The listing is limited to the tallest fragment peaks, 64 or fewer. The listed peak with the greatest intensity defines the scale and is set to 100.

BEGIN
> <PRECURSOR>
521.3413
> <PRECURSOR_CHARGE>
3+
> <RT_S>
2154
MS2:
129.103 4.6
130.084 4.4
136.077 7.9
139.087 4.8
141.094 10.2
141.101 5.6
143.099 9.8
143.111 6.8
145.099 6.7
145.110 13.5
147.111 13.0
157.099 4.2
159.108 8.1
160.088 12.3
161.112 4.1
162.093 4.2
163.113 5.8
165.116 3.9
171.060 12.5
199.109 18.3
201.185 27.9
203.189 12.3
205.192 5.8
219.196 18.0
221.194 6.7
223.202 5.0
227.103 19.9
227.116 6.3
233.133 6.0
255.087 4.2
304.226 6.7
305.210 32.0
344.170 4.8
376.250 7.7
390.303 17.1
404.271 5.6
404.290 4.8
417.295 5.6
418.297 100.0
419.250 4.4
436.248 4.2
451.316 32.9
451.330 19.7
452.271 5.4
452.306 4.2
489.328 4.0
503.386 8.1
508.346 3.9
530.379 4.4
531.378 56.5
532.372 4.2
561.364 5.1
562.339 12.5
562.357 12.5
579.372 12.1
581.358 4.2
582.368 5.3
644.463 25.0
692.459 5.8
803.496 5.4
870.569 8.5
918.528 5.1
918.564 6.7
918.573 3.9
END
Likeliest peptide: [iTRAQ8plex]-IIIPEIQK[iTRAQ8plex], 99%
Chemical formula: C59[13C]14H128N16[15N]2O18 | Share of listed intensity explained: 51% | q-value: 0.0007 | Taxon: Mus musculus | Observed mass: 1561.002 Da | Order not shown by the fragments: P4-E5
Fragment annotation:
- int PE-28, 199.109
- int PE, 227.103
- intact tag, 305.210
- a1, 390.303
- b1, 418.297
- y1, 451.316
- a2, 503.386
- b2, 531.378
- y2-18, 561.364
- y2-17, 562.357
- y2, 579.372
- b3, 644.463
- y3, 692.459
- y4-18, 803.496
- b5, 870.569
- y5, 918.564

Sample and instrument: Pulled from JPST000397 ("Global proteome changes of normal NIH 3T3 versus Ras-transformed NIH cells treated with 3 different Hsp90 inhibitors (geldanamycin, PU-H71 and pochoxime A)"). Derived from Mus musculus. Conditions of this sample: material: cultured fibroblast cells; time: 24 h treatment; medium: DMEM with 10% fetal bovine serum; mixed in run: normal NIH-3T3 and Ras-transformed NIH-3T3 cells treated with vehicle (DMSO), geldanamycin, PU-H71 or pochoxime A. The protease here was trypsin. Spectra were acquired on TripleTOF 5600.